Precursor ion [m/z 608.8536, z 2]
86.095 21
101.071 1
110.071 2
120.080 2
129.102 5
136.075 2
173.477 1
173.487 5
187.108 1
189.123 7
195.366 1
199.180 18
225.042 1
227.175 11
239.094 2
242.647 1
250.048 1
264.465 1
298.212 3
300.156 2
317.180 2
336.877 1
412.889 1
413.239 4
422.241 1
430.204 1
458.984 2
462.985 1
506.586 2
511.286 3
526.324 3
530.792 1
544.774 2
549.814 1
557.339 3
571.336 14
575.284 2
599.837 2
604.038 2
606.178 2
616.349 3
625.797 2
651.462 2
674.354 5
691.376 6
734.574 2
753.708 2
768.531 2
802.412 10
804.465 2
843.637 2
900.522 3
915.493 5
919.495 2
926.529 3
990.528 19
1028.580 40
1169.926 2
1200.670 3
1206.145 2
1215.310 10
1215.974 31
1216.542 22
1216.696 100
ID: IIADIKM[Oxidation]VQIG
Chance of being right: 0.99
PTMs: oxidation on M7
Calculated mass: 1215.6897 Da
Error: +2.4 ppm
Intensity explained: 64%
Bonds covered: 7 of 10
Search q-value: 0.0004
Order taken from the database: K6-V8
Annotated peaks: 86.095 is imm. L/I, 101.071 is imm. Q, 189.123 is y2, 199.180 is a2, 227.175 is b2, 298.212 is b3, 300.156 is y3-NH3, 317.180 is y3, 413.239 is b4, 526.324 is b5, 571.336 is b10 2+, 674.354 is y6-NH3, 691.376 is y6, 804.465 is y7, 900.522 is b8, 919.495 is y8, 926.529 is y9-CH4SO, 990.528 is y9, 1028.580 is b9, 1216.696 is prec

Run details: organism=Homo sapiens. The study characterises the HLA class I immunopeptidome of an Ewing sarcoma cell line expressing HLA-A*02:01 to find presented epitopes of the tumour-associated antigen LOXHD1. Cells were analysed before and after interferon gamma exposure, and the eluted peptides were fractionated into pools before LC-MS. Conditions of this sample: run type: fraction series; strain: SK-N-MC expressing HLA-A*02:01; material: cells; health: Ewing sarcoma; treatment: untreated; extract: HLA class I peptides (bb7.2 immunoprecipitation); fraction: 5. Data were acquired on peptides that had not been treated with a protease. These spectra were measured on Orbitrap Fusion.